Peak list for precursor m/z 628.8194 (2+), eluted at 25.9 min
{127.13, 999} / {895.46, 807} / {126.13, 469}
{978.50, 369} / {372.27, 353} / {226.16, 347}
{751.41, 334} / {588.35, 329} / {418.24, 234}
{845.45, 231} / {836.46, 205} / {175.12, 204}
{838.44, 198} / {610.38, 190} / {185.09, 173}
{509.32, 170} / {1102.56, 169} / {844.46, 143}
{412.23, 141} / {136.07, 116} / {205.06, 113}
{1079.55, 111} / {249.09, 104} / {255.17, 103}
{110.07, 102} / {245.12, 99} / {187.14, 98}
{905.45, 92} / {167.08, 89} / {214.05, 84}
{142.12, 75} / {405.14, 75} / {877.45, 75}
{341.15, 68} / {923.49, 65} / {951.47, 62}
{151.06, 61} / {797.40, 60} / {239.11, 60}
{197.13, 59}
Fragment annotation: 895.46 = y9, 978.50 = y10-64, 751.41 = y7, 588.35 = y6, 418.24 = y4, 175.12 = y1, 838.44 = y8, 136.07 = imm Y, 1079.55 = y11-64, 245.12 = y2-17, 187.14 = a2, 877.45 = y9-18, 197.13 = b2-18
Top hit: ITM[+15.9949]GSYGIGVSR
Certainty: high, 99%
PTMs: oxidation on M3
Precursor error: +0.9 ppm
Backbone bonds with an ion: 6 of 11
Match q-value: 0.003
Source protein: Proline--tRNA ligase (proS, A0AA45L491)
Measured neutral mass: 1255.624 Da

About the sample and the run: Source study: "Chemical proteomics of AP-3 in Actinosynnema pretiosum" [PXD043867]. The sample is from Actinosynnema pretiosum. Experimental condition: strain: ATCC 31280; material: mycelium cell lysate; genotype: wild type; extract: photoaffinity probe pull-down, streptavidin enrichment; tmt mix: dead-YNE control probe (126) and QG-YNE AP-3 probe (127). Digest: trypsin. Measured on Orbitrap Fusion Lumos (HCD).